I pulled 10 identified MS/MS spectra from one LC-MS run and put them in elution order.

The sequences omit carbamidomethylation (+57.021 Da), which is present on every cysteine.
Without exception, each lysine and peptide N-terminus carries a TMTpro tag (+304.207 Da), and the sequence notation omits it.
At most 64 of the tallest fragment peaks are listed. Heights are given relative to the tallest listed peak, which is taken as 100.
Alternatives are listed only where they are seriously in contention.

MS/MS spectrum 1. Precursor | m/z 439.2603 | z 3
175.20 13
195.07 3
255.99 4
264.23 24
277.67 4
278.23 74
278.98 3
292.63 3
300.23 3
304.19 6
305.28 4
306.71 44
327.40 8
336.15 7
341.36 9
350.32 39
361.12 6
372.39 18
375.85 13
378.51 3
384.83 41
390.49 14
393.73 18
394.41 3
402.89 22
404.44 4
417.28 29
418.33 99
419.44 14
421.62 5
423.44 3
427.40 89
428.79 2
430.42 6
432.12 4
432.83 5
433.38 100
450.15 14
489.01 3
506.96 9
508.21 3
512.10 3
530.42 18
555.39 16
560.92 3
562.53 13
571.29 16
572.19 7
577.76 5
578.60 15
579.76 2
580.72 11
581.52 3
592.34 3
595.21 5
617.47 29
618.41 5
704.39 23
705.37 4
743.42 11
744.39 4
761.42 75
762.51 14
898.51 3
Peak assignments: 175.20 -> y1, 278.23 -> b2++, 304.19 -> y2, 306.71 -> b3++, 341.36 -> b4-H2O++, 350.32 -> b4++, 372.39 -> y7-H2O++, 384.83 -> b5-H2O++, 393.73 -> b5++, 417.28 -> y3, 418.33 -> b1, 419.44 -> b1 M+1, 433.38 -> prec-H2O+++, 450.15 -> b6++ or y8++, 506.96 -> b7++, 530.42 -> y4, 555.39 -> b2, 562.53 -> b8-H2O++, 571.29 -> b8++, 617.47 -> y5, 618.41 -> y5 M+1, 704.39 -> y6, 705.37 -> y6 M+1, 743.42 -> y7-H2O, 761.42 -> y7, 762.51 -> y7 M+1, 898.51 -> y8
Candidate: LHGSSILER [secure]
Modifications: only the fixed ones
Calculated monoisotopic mass: 1314.7580 Da
Share of listed intensity explained: 71%
Order not shown by the fragments: none

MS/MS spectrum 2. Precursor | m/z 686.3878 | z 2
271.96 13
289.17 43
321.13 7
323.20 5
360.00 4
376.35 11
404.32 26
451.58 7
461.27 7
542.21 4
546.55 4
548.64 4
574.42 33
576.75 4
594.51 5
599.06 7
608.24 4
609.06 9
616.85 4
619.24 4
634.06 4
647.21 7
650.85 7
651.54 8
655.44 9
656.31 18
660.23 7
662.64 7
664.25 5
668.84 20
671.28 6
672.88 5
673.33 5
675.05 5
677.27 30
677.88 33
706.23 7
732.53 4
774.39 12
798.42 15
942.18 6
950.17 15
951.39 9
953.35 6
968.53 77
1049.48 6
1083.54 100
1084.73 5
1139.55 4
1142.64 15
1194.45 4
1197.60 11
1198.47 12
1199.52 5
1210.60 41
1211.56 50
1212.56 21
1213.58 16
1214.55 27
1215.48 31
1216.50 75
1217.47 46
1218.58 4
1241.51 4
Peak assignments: 289.17 -> y2, 376.35 -> a1, 404.32 -> b1, 461.27 -> b2, 546.55 -> a3, 574.42 -> b3, 677.88 -> prec-H2O++, 774.39 -> b5, 798.42 -> y7, 968.53 -> y9, 1083.54 -> b8, 1084.73 -> b8 M+1, 1197.60 -> b9
Candidate: VGILSGHDNR [secure]
Modifications: only the fixed ones
Calculated monoisotopic mass: 1370.7591 Da
Share of listed intensity explained: 37%
Order not shown by the fragments: L4-S5, G6-D8

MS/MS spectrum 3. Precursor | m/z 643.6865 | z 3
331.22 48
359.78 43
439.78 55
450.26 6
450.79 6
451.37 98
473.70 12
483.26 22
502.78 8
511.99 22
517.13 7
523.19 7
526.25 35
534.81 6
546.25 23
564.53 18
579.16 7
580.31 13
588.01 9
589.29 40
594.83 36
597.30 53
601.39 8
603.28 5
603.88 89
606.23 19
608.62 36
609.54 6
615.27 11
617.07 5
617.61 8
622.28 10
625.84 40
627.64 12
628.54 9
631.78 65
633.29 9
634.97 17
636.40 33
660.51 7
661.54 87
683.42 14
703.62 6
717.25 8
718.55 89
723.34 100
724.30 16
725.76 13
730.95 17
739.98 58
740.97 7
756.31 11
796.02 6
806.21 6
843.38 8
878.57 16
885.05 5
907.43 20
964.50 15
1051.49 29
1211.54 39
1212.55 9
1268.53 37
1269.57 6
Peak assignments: 331.22 -> y3++, 359.78 -> y4++, 439.78 -> y5++, 451.37 -> y1, 473.70 -> b7-H2O++, 502.78 -> y7-H2O++, 511.99 -> y7++, 523.19 -> b2, 526.25 -> b8++, 546.25 -> y8-H2O++ or y2-H2O, 564.53 -> y2, 597.30 -> b9-H2O++, 603.88 -> y9++, 606.23 -> b9++, 625.84 -> b10-H2O++, 634.97 -> b10++, 636.40 -> b3, 661.54 -> y3, 683.42 -> b11++, 718.55 -> y4, 723.34 -> b4, 724.30 -> b4 M+1, 730.95 -> b12-H2O++, 739.98 -> b12++, 878.57 -> y5, 907.43 -> b6, 964.50 -> b7, 1051.49 -> b8, 1211.54 -> b9, 1212.55 -> b9 M+1, 1268.53 -> b10, 1269.57 -> b10 M+1
Candidate: SMLSPSGSCGPIK [secure]
Modifications: only the fixed ones
Calculated monoisotopic mass: 1928.0357 Da
Share of listed intensity explained: 74%
Order not shown by the fragments: S1-M2, P5-S6

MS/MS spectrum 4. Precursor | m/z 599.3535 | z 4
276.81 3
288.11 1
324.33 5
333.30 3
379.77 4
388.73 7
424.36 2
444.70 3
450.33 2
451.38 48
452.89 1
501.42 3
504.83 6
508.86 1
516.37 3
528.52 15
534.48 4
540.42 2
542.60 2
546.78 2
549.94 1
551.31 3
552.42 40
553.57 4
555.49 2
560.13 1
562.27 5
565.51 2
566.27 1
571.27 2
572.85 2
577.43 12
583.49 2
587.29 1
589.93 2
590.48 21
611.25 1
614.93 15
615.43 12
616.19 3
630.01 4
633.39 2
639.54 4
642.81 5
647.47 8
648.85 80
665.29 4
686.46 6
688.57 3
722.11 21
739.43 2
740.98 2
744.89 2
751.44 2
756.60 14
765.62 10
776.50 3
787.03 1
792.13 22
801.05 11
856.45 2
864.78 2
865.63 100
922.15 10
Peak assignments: 276.81 -> y2++, 333.30 -> y3++, 451.38 -> y1, 501.42 -> b6++, 534.48 -> y2-H2O, 552.42 -> y2, 553.57 -> y2 M+1, 565.51 -> b7++, 630.01 -> b8++, 647.47 -> y3-H2O, 686.46 -> b9++, 722.11 -> b10++, 756.60 -> b11-H2O++, 765.62 -> b11++, 776.50 -> y4-H2O, 792.13 -> b12-H2O++, 801.05 -> b12++, 865.63 -> y5 or b13++, 922.15 -> b14++
Candidate: IAVYHLQELASAELTK [secure]
Modifications: only the fixed ones
Calculated monoisotopic mass: 2393.3815 Da
Share of listed intensity explained: 56%
Order not shown by the fragments: I1-L6

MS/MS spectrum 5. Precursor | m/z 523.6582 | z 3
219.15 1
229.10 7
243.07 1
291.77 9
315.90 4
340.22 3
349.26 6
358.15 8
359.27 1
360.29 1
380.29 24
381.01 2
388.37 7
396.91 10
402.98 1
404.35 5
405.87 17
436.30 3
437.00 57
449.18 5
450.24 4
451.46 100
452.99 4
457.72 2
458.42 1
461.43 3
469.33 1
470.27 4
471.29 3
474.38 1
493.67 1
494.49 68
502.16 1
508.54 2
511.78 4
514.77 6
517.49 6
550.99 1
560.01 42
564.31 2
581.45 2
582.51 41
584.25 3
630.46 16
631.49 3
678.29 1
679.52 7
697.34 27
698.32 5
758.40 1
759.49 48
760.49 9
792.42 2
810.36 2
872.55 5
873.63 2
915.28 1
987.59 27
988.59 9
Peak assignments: 291.77 -> y2++, 349.26 -> y3++, 380.29 -> b4++, 396.91 -> y4-H2O++, 404.35 -> b1, 405.87 -> y4++, 437.00 -> b5++, 451.46 -> y1, 470.27 -> y5++, 494.49 -> b6++, 517.49 -> b2, 560.01 -> b7++, 582.51 -> y2, 630.46 -> b3, 631.49 -> b3 M+1, 679.52 -> y3-H2O, 697.34 -> y3, 698.32 -> y3 M+1, 759.49 -> b4, 760.49 -> b4 M+1, 872.55 -> b5, 873.63 -> b5 M+1, 987.59 -> b6, 988.59 -> b6 M+1
Candidate: VLLELDMK [secure]
Modifications: only the fixed ones
Calculated monoisotopic mass: 1567.9504 Da
Share of listed intensity explained: 86%
Order not shown by the fragments: none

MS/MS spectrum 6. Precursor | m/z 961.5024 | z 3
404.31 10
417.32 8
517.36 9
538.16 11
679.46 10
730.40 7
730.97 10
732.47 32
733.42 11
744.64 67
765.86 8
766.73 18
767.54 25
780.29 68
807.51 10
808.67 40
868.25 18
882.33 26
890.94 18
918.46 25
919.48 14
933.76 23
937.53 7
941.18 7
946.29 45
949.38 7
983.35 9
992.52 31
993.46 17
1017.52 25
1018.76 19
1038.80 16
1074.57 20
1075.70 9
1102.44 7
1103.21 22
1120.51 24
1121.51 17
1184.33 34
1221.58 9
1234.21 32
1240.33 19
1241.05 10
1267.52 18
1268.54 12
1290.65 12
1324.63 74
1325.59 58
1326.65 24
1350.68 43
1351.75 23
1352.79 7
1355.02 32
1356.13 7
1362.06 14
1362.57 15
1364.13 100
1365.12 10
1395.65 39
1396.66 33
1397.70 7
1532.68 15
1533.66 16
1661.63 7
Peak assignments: 404.31 -> b1 or y6++, 417.32 -> y3, 517.36 -> b2, 679.46 -> y5, 732.47 -> b5, 733.42 -> b5 M+1, 744.64 -> b11++, 766.73 -> y13++, 780.29 -> b12++, 807.51 -> y6, 808.67 -> b13++, 882.33 -> b14++, 918.46 -> b6, 919.48 -> b6 M+1, 933.76 -> y16++, 946.29 -> b15++, 983.35 -> y17++, 992.52 -> y8, 993.46 -> y8 M+1, 1017.52 -> b7, 1038.80 -> b17++, 1074.57 -> b8, 1075.70 -> b8 M+1, 1120.51 -> y9, 1121.51 -> y9 M+1, 1184.33 -> b19++, 1221.58 -> b9, 1240.33 -> y22++, 1267.52 -> y10, 1268.54 -> y10 M+1, 1290.65 -> b21++, 1324.63 -> y11, 1325.59 -> y11 M+1, 1350.68 -> b10, 1351.75 -> b10 M+1, 1355.02 -> b22++, 1395.65 -> y12, 1396.66 -> y12 M+1, 1532.68 -> y13, 1533.66 -> y13 M+1, 1661.63 -> y14
Candidate: VLSGAWVGFEHAGFQGQQYVLER [secure]
Modifications: only the fixed ones
Calculated monoisotopic mass: 2881.4836 Da
Share of listed intensity explained: 72%
Order not shown by the fragments: S3-A5, G16-Q17

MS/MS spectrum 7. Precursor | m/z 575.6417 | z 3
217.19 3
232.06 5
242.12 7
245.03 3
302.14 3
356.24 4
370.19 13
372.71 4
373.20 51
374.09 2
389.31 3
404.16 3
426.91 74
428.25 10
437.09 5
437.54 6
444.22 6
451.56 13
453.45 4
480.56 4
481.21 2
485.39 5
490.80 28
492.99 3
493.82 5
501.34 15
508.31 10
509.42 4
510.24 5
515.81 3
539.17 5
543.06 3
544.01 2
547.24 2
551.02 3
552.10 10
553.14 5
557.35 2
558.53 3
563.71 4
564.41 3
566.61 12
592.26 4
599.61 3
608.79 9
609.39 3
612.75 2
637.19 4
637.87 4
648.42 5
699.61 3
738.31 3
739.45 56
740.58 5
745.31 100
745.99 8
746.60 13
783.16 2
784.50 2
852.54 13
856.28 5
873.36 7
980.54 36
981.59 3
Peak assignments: 232.06 -> y2, 370.19 -> b3++, 373.20 -> y7++, 426.91 -> b4++, 428.25 -> y8-H2O++, 444.22 -> y4, 490.80 -> b5++, 493.82 -> y9++, 501.34 -> y5, 564.41 -> a2, 592.26 -> b2, 648.42 -> y6, 739.45 -> b3, 740.58 -> b3 M+1, 745.31 -> y7, 852.54 -> b4, 873.36 -> y8, 980.54 -> b5, 981.59 -> b5 M+1
Candidate: TWFLQPFGPDGR [secure]
Modifications: only the fixed ones
Calculated monoisotopic mass: 1723.9007 Da
Share of listed intensity explained: 68%
Order not shown by the fragments: T1-W2, P9-D10, G11-R12

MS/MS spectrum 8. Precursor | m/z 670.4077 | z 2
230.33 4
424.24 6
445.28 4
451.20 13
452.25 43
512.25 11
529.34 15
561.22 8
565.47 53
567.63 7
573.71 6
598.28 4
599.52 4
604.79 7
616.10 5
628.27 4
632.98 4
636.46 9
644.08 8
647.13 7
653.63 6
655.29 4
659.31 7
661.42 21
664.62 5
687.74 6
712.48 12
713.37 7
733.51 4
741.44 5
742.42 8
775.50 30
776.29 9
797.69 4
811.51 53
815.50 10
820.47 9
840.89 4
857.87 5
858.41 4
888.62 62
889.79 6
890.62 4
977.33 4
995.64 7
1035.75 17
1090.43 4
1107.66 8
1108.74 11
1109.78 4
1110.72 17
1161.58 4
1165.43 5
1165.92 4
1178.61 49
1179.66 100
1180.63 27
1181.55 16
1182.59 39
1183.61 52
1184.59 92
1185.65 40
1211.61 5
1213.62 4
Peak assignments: 424.24 -> a1, 452.25 -> b1, 512.25 -> y5-NH3, 529.34 -> y5, 565.47 -> b2, 636.46 -> a3, 659.31 -> y6-NH3, 661.42 -> prec-H2O++, 664.62 -> b3, 775.50 -> y7, 811.51 -> b4, 888.62 -> y8, 889.79 -> y8 M+1, 995.64 -> b6, 1108.74 -> b7, 1109.78 -> b7 M+1
Candidate: FLVFPSLGR [secure]
Modifications: only the fixed ones
Calculated monoisotopic mass: 1338.7984 Da
Share of listed intensity explained: 34%
Order not shown by the fragments: P5-S6, G8-R9

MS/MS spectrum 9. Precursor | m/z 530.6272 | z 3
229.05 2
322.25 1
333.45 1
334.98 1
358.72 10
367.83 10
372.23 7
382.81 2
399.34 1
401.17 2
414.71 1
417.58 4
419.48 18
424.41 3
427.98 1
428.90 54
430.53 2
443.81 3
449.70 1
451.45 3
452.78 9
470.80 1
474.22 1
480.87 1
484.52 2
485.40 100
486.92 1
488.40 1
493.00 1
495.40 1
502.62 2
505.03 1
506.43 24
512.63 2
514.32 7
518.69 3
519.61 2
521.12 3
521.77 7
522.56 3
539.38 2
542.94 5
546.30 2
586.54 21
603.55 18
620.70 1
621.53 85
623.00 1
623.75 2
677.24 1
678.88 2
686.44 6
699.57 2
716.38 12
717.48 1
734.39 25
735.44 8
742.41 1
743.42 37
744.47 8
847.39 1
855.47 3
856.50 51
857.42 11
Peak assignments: 358.72 -> y6-H2O++, 367.83 -> y6++, 419.48 -> y3, 428.90 -> b5++, 452.78 -> y8++, 485.40 -> b6++, 506.43 -> y4, 539.38 -> b2, 542.94 -> b7++, 586.54 -> b8++, 621.53 -> y5, 686.44 -> b3, 699.57 -> b10-H2O++, 716.38 -> y6-H2O, 717.48 -> y6-H2O M+1, 734.39 -> y6, 735.44 -> y6 M+1, 743.42 -> b4, 744.47 -> b4 M+1, 856.50 -> b5, 857.42 -> b5 M+1
Candidate: FSFGLLDSPFR [secure]
Modifications: only the fixed ones
Calculated monoisotopic mass: 1588.8574 Da
Share of listed intensity explained: 82%
Order not shown by the fragments: F1-S2, P9-R11

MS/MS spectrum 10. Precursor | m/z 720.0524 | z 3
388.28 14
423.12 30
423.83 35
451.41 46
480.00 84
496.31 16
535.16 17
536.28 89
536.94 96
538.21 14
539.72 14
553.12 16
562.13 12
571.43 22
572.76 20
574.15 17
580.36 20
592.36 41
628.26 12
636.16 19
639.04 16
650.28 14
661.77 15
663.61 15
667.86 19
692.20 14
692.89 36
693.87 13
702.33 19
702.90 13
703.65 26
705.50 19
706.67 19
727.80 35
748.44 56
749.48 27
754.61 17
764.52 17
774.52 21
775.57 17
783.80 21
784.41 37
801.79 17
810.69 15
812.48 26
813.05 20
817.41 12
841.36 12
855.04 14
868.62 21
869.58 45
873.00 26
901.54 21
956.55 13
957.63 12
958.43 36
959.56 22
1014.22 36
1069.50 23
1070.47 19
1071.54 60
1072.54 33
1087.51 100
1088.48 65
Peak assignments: 535.16 -> y6, 580.36 -> b3, 592.36 -> y7, 705.50 -> y8, 727.80 -> b12++, 748.44 -> b5, 749.48 -> b5 M+1, 784.41 -> b13++, 812.48 -> b14++, 869.58 -> b16++, 958.43 -> b7, 959.56 -> b7 M+1, 1014.22 -> b19++, 1071.54 -> b8, 1072.54 -> b8 M+1, 1087.51 -> y12, 1088.48 -> y12 M+1
Candidate: MGSPAPLLPGDLLGGGSDSI [probable]
Modifications: only the fixed ones
Calculated monoisotopic mass: 2157.1312 Da
Share of listed intensity explained: 38%
Order not shown by the fragments: M1-S3, P4-A5, P6-L7, P9-L12, S17-S19

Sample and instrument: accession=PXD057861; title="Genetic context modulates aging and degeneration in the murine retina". Sample organism: Mus musculus. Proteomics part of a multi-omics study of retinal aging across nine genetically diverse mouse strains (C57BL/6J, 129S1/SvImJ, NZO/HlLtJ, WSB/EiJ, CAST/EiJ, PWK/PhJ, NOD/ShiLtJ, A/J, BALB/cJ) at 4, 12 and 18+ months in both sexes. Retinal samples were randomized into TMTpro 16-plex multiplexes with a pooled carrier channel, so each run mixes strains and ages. Sample conditions: material: retina; mixed conditions: nine mouse strains at 4, 12 and 18 months, both sexes, plus pooled carrier channel. Proteolysis: trypsin. Run on Orbitrap Eclipse, fragmented with CID. Low-resolution MS/MS; allow 0.5 m/z on fragment masses.